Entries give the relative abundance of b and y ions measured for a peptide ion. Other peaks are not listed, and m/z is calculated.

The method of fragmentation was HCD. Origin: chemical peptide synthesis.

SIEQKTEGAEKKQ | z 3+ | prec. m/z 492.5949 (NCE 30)
147.076 11 y(1)
201.123 24 b(2)
275.171 7 y(2)
302.177 1 y(5)++
330.166 2 b(3)
330.687 5 y(6)++
395.209 1 y(7)++
403.266 6 y(3)
445.733 2 y(8)++
509.780 12 y(9)++
532.309 4 y(4)
573.809 14 y(10)++
603.346 2 y(5)
638.331 100 y(11)++
660.367 10 y(6)
665.354 2 b(12)++
694.873 4 y(12)++
789.410 4 y(7)
890.458 8 y(8)
1018.553 3 y(9)

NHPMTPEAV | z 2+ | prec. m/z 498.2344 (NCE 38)
118.086 60 y(1)
189.123 41 y(2)
252.109 100 b(2)
291.129 1 b(5)++
339.655 2 b(6)++
349.162 9 b(3)
415.219 5 y(4)
480.202 18 b(4)
581.250 54 b(5)
807.345 20 b(7)
878.383 2 b(8)

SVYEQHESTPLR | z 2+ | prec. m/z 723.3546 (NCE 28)
175.119 12 y(1)
187.108 17 b(2)
350.171 17 b(3)
385.256 25 y(3)
420.222 12 y(7)++
479.214 8 b(4)
484.251 8 y(8)++
486.303 8 y(4)
548.773 17 y(9)++
573.336 29 y(5)
630.304 100 y(10)++
679.839 8 y(11)++
702.378 33 y(6)
744.331 8 b(6)
839.437 42 y(7)
873.374 8 b(7)
967.496 21 y(8)
1061.453 4 b(9)
1096.538 12 y(9)
1259.601 12 y(10)

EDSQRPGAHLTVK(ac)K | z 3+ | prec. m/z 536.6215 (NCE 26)
147.113 25 y(1)
245.077 7 b(2)
317.218 19 y(2)
384.242 33 y(6)++
416.287 7 y(3)
489.723 80 b(9)++
496.798 20 y(9)++
517.334 79 y(4)
546.265 38 b(10)++
574.849 8 y(10)++
596.789 10 b(11)++
630.419 60 y(5)
646.323 9 b(12)++
682.394 100 y(12)++
731.376 38 b(13)++
739.907 37 y(13)++
841.380 28 b(8)
978.439 6 b(9)

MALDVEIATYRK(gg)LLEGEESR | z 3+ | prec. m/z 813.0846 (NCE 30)
175.119 4 y(1)
203.085 33 b(2)
262.151 6 y(2)
316.169 8 b(3)
431.196 19 b(4)
530.264 5 b(5)
577.258 4 y(5)
659.307 7 b(6)
665.857 3 y(10)++
706.300 6 y(6)
747.389 9 y(11)++
797.913 23 y(12)++
819.384 5 y(7)
833.431 47 y(13)++
889.973 43 y(14)++
932.468 5 y(8)
954.495 100 y(15)++
1004.029 44 y(16)++
1061.542 78 y(17)++
1118.084 46 y(18)++
1153.603 20 y(19)++

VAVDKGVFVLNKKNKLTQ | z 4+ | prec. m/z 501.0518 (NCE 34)
147.076 100 y(1)
171.113 71 b(2)
248.124 53 y(2)
430.272 9 y(7)++
487.293 16 y(8)++
489.303 13 y(4)
539.666 22 y(14)+++
543.835 28 y(9)++
570.325 27 b(6)
578.009 31 y(15)+++
585.361 8 b(16)+++
593.369 20 y(10)++
603.346 14 y(5)
611.031 31 y(16)+++
634.711 72 y(17)+++
666.904 42 y(11)++
669.393 11 b(7)
716.438 11 y(12)++
731.441 33 y(6)
744.948 73 y(13)++
808.996 25 y(14)++
816.461 23 b(8)
859.536 9 y(7)
866.509 35 y(15)++
973.579 19 y(8)
1086.663 13 y(9)

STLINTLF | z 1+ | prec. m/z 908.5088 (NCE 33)
189.087 17 b(2)
279.170 19 y(2)
302.171 100 b(3)
415.255 43 b(4)
494.261 7 y(4)
529.298 10 b(5)
630.346 24 b(6)
743.430 2 b(7)

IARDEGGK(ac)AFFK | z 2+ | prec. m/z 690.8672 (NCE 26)
147.113 48 y(1)
185.128 3 b(2)
294.181 63 y(2)
341.230 6 b(3)
435.227 16 b(8)++
441.250 28 y(3)
456.257 6 b(4)
470.746 44 b(9)++
512.287 17 y(4)
544.280 32 b(10)++
585.299 18 b(5)
617.814 11 b(11)++
634.325 5 y(11)++
796.435 12 y(7)
869.448 22 b(8)
925.478 13 y(8)
940.485 73 b(9)
1040.505 7 y(9)
1087.553 100 b(10)
1234.621 54 b(11)

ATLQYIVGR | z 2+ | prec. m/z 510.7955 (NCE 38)
173.092 20 b(2)
175.119 19 y(1)
232.140 24 y(2)
286.176 1 b(3)
331.209 33 y(3)
414.235 2 b(4)
444.293 48 y(4)
607.356 100 y(5)
735.415 55 y(6)
848.499 25 y(7)
949.547 2 y(8)